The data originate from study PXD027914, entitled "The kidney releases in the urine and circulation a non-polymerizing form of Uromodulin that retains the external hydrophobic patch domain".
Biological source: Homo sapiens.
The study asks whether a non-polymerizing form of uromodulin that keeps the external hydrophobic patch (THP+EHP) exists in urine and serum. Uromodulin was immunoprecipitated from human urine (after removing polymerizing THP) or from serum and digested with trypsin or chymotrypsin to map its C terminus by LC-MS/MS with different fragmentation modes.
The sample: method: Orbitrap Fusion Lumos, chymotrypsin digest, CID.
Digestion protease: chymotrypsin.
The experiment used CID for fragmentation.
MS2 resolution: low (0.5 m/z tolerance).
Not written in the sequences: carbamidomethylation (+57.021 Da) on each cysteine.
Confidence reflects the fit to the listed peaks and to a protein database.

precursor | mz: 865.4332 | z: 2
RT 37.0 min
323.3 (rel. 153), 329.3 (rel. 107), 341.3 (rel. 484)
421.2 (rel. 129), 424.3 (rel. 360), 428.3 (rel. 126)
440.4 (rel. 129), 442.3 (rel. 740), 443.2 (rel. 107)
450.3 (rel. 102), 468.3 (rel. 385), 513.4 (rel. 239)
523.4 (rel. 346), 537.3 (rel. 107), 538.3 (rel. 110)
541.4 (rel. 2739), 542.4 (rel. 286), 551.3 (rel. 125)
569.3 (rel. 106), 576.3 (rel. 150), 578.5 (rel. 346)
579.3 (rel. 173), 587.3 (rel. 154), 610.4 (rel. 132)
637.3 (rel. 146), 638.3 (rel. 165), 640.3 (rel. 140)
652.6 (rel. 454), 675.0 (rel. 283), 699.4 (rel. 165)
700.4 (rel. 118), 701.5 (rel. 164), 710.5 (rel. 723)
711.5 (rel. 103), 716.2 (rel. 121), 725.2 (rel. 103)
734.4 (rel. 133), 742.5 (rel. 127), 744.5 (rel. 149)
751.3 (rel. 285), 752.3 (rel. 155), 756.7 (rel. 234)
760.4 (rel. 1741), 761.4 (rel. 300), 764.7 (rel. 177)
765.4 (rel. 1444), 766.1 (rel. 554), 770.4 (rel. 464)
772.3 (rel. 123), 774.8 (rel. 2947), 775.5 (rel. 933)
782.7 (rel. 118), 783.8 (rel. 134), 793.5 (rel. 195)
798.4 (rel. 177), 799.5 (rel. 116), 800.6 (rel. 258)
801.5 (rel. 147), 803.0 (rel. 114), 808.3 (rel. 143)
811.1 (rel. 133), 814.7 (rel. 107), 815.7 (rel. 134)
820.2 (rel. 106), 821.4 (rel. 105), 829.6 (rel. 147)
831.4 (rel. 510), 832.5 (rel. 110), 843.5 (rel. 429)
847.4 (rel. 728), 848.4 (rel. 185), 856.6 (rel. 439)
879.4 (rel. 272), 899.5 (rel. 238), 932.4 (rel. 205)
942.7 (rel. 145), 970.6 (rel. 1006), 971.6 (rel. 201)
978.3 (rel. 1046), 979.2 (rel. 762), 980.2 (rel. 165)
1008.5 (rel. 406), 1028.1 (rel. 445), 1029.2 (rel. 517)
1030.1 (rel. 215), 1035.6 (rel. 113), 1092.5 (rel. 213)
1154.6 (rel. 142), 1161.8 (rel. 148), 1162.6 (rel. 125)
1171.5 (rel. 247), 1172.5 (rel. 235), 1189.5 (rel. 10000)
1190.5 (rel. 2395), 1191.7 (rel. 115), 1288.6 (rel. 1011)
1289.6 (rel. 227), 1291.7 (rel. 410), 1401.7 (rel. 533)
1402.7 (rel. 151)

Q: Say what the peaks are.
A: 1189.5 (y(10)), 774.8 (b(14)++), 541.4 (b(5)), 1190.5 (y(10) isotope), 760.4 (y(6)), 765.4 (y(13)++), 1288.6 (y(11)), 970.6 (b(9)), 442.3 (b(4)), 831.4 (y(7)), 856.6 (parent-H2O++), 1291.7 (b(12)), 424.3 (b(4)-H2O), 523.4 (b(5)-H2O), 761.4 (y(6) isotope), 542.4 (b(5) isotope), 1171.5 (y(10)-H2O), 513.4 (a(5)), 899.5 (b(8)), 1289.6 (y(11) isotope), 1092.5 (y(9)), 932.4 (y(8)), 971.6 (b(9) isotope), 832.5 (y(7) isotope), 443.2 (b(4) isotope)

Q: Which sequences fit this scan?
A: TVKLVPCTAPSHQEY
Probability: 0.99
Next best: none found

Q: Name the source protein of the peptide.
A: FRAS1-related extracellular matrix protein 2 (FREM2, Q5SZK8), residues 2812 to 2826.

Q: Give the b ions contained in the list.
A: b4, b5, b8, b9, b12 and b14.